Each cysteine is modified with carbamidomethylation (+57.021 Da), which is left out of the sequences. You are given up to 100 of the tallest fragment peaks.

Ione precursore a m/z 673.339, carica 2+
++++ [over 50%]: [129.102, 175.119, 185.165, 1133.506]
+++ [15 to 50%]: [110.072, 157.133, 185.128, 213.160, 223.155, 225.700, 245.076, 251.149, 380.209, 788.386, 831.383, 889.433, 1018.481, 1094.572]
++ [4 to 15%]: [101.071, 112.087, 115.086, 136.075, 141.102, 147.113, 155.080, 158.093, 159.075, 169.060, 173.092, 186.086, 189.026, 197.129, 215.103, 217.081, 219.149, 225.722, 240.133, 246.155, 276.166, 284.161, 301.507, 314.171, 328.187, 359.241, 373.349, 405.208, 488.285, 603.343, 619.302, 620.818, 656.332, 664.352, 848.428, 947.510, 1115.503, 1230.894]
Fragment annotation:
175.119	y(1) +R
246.155	y(2) +A
359.241	y(3) +L
488.285	y(4) +E
788.386	y(7) +NGE
889.433	y(8) +T
1018.481	y(9) +E
1133.506	y(10) +D
213.160	b(2) +LV
328.187	b(3) +D
158.093	y(1)-NH3
656.332	y(6)-H2O
1115.503	y(10)-H2O
185.165	a(2)
157.133	LA-CO internal
185.128	LA internal
215.103	VD internal
217.081	DE-CO internal
245.076	DE internal
314.171	ELA internal
112.087	imm R-NH3
What it could be:
- LVDETNGEELAR [probable, 90%]
Modifications: none
Formula: C55H92N16O23
Matched intensity: 52%
Bonds covered: 8 of 11
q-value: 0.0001
Measured neutral mass: 1344.663 Da

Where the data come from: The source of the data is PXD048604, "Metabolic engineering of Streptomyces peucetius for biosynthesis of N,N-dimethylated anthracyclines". Organism of origin: Streptomyces peucetius subsp. caesius. Protease used: trypsin. Fragmentation: HCD; instrument: Q Exactive HF.